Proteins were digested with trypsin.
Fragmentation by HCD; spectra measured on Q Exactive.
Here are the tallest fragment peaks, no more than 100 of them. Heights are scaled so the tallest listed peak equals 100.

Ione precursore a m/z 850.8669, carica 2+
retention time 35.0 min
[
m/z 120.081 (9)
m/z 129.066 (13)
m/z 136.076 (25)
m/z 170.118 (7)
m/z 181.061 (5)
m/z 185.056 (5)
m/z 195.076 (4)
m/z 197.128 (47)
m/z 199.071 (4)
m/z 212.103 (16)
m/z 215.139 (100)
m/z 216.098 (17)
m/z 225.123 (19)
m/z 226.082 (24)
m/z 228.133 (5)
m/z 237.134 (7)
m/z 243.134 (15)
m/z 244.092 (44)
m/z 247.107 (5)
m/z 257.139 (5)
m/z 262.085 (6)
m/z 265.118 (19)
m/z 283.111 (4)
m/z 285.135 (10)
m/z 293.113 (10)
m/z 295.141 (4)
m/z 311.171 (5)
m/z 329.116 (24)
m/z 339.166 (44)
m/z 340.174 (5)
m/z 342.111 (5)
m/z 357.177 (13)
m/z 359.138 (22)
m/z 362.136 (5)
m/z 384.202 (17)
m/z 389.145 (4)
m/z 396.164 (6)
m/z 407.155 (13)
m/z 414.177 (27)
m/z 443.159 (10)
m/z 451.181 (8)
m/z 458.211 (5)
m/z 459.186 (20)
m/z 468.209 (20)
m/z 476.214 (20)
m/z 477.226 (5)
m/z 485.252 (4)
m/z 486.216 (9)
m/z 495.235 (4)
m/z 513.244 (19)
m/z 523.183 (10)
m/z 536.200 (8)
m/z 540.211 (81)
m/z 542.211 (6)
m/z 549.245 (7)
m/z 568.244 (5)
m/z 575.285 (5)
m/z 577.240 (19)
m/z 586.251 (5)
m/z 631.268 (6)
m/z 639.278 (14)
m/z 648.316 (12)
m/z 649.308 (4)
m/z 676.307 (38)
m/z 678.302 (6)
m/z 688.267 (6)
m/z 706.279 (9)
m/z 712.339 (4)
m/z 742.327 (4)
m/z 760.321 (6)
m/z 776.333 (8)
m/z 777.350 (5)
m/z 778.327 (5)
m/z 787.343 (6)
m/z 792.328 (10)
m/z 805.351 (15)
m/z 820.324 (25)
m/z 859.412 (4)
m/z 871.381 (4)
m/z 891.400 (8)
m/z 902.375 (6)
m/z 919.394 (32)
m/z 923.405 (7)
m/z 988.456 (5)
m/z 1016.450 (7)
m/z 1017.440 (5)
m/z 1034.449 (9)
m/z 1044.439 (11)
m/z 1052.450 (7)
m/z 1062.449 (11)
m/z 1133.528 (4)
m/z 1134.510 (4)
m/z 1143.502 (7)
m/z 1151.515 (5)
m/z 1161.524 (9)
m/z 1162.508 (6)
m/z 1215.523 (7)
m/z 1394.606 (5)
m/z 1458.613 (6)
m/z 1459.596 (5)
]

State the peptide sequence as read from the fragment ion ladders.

The neutral mass of the precursor (m/z 850.8669, 2+) is 1699.719 Da.

Stepping through the y ions from the C-terminus, beginning from water plus a proton (19.018):
y2 329.116: +310.098 = perhaps M(+15.99) + Y (order unknown)
y3 443.159: +114.043 = N
y4 540.211: +97.052 = P
y5 639.278: +99.067 = V
y6 776.333: +137.055 = H
y7 923.405: +147.072 = F
y8 1052.450: +129.045 = E
y9 1215.523: +163.073 = Y
y11 1458.613: +243.090 = perhaps D + Q, or E + N, or G + W (order unknown)
Between the last y ion and the whole peptide (MH+): 242.11 = perhaps E + L/I, or N + Q (order unknown)

Reading the b ions from the N-terminus, with a proton (1.007) as the start:
b2 243.134: +242.127 = perhaps E + L/I, or K + N (order unknown)
b3 357.177: +114.043 = N
b4 486.216: +129.039 = E
b6 778.327: +292.111 = perhaps E + Y (order unknown)
b8 1062.449: +284.122 = perhaps F + H (order unknown)
b9 1161.524: +99.075 = V

That gives {242.127}NEYEFHVPN{310.098}; these steps do not settle the rest.

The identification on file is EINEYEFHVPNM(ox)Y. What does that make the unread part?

EI weighs 242.127, for the gap of 242.127.
M(ox)Y weighs 310.099, for the gap of 310.098.
The whole peptide comes to 1699.719 Da, against 1699.719 measured.

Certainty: very high, 99%
Fragment assignments:
  120.08 immonium F
  136.08 immonium Y
  197.13 internal VP
  212.10 internal PN
  215.14 a2
  216.10 internal NE-CO
  225.12 b2-H2O
  226.08 internal NE-H2O
  228.13 internal IN
  237.13 internal HV
  243.13 b2
  244.09 internal NE
  257.14 internal FH-CO
  262.09 internal NM(ox)
  265.12 y2-CH4SO
  285.14 internal FH
  293.11 internal EY
  311.17 internal VPN
  329.12 y2
  339.17 b3-H2O
  357.18 b3
  359.14 internal PNM(ox)
  384.20 internal FHV
  389.15 internal NEY-H2O
  396.16 internal EFH-H2O
  407.16 internal NEY
  414.18 internal EFH
  443.16 y3
  468.21 b4-H2O
  476.21 y4-CH4SO
  486.22 b4
  513.24 internal EFHV
  523.18 y4-NH3
  536.20 internal NEYE
  540.21 y4
  575.29 y5-CH4SO
  577.24 internal YEFH
  631.27 b5-H2O
  639.28 y5
  678.30 b11-NH3++
  712.34 y6-CH4SO
  760.32 b12++
  776.33 y6
  777.35 y12-H2O++
  778.33 b6
  859.41 y7-CH4SO
  923.41 y7
  988.46 y8-CH4SO
  1034.45 y8-H2O
  1044.44 b8-H2O
  1052.45 y8
  1062.45 b8
  1133.53 a9
  1143.50 b9-H2O
  1151.52 y9-CH4SO
  1161.52 b9
  1215.52 y9
  1394.61 y11-CH4SO
  1458.61 y11